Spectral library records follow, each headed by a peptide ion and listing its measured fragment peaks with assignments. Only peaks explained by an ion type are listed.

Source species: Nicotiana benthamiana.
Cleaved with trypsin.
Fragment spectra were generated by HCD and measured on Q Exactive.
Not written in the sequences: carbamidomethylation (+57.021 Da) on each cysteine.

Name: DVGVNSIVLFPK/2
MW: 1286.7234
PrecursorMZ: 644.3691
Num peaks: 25
157.0966 65 VG internal
173.1276 31 SI-CO internal
187.1072 999 a2
201.1228 37 SI internal
202.0820 35 NS internal
215.1019 378 b2
226.1541 52 y2-H2O
244.1648 400 y2
271.1393 35 GVN internal
272.1231 537 b3
300.1893 35 SIV internal
315.1656 59 NSI internal
343.1961 99 a4
371.1916 56 b4
391.2328 242 y3
413.2773 30 SIVL internal
414.2327 92 VNSI internal
504.3171 115 y4
603.3856 161 y5
716.4693 85 y6
803.5005 130 y7
900.5232 50 y8-NH3
917.5428 431 y8
1016.6085 42 y9
1073.6327 321 y10
Match probability: 99%